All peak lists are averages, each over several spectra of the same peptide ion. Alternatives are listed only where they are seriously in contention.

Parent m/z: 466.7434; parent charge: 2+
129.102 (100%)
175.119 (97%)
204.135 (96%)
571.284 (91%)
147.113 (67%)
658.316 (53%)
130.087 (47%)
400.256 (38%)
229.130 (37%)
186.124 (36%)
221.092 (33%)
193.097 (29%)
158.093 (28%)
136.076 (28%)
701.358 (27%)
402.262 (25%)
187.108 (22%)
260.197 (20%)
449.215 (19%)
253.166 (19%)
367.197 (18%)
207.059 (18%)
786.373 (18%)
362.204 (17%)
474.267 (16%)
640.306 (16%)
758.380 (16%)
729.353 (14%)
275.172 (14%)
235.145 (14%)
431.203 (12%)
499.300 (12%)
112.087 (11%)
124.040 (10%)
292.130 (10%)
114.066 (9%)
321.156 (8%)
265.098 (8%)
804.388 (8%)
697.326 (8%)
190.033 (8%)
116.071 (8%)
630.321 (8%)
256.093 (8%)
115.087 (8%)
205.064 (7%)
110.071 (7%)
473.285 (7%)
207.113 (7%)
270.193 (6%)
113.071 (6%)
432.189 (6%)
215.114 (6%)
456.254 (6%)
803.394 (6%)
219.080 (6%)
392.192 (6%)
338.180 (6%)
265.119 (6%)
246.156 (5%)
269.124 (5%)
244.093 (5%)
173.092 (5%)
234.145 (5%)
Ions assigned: 147.113 is y1 +K | 204.135 is y2 +G | 275.172 is y3 +A | 362.204 is y4 +S | 270.193 is b2 +LR | 456.254 is b4 +EG | 571.284 is b5 +N[Deamidated] | 658.316 is b6 +S | 729.353 is b7 +A | 786.373 is b8 +G | 129.102 is y1-H2O | 130.087 is y1-NH3 | 186.124 is y2-H2O | 187.108 is y2-NH3 | 173.092 is y4-NH3^2 | 253.166 is b2-NH3 | 640.306 is b6-H2O | 630.321 is a6 | 701.358 is a7 | 758.380 is a8 | 112.087 is immonium R-NH3
Proposed peptides:
1) LREGN[Deamidated]SAGK (99%)
Mods: deamidation on N5; Share of listed intensity explained: 52%; Protein match: Dihydrolipoyllysine-residue succinyltransferase component of 2-oxoglutarate dehydrogenase complex (sucB, P0AFG6); Protein's organism: Escherichia coli; Residues the ladder does not order: L1-R2, E3-G4

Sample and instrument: The sample derives from Escherichia coli. Fragmented using HCD.